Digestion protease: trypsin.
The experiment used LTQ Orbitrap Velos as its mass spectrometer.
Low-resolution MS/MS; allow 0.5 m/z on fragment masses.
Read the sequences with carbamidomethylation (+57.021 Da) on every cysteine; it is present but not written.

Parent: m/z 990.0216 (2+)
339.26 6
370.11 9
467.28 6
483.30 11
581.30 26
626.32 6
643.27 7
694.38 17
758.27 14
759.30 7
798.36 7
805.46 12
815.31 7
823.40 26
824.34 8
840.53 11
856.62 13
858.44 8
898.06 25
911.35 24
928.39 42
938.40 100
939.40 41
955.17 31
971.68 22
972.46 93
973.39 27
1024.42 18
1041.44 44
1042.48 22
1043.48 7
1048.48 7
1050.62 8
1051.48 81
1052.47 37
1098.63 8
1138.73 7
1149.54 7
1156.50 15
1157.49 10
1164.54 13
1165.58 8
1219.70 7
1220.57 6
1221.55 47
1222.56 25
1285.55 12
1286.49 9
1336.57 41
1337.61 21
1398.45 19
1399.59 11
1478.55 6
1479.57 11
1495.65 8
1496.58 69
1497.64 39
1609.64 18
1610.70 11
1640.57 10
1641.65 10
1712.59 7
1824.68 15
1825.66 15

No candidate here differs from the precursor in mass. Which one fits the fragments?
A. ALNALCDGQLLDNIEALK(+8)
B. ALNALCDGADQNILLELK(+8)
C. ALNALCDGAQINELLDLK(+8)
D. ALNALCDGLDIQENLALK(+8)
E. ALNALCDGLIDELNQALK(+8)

Answer: E

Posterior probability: 99%
Fragment annotation: [(339.26, "y3+"), (370.11, "b4+"), (467.28, "y4+"), (483.30, "b5+"), (581.30, "y5+"), (626.32, "b6-NH3+"), (643.27, "b6+"), (694.38, "y6+"), (758.27, "b7+"), (759.30, "b7+ isotope"), (798.36, "b8-NH3+"), (805.46, "y14++ or y7-H2O+"), (815.31, "b8+"), (823.40, "y7+"), (824.34, "y7+ isotope"), (898.06, "y16++"), (911.35, "b9-NH3+"), (928.39, "b9+"), (938.40, "y8+"), (939.40, "y8+ isotope"), (1024.42, "b10-NH3+"), (1041.44, "b10+"), (1042.48, "b10+ isotope"), (1051.48, "y9+"), (1052.47, "y9+ isotope"), (1156.50, "b11+"), (1157.49, "b11+ isotope"), (1164.54, "y10+"), (1165.58, "y10+ isotope"), (1221.55, "y11+"), (1222.56, "y11+ isotope"), (1285.55, "b12+"), (1286.49, "b12+ isotope"), (1336.57, "y12+"), (1337.61, "y12+ isotope"), (1398.45, "b13+"), (1399.59, "b13+ isotope"), (1478.55, "y13-H2O+"), (1479.57, "y13-NH3+"), (1495.65, "b14-NH3+"), (1496.58, "y13+"), (1497.64, "y13+ isotope"), (1609.64, "y14+"), (1610.70, "y14+ isotope"), (1640.57, "b15+"), (1641.65, "b15+ isotope"), (1824.68, "b17+"), (1825.66, "b17+ isotope")]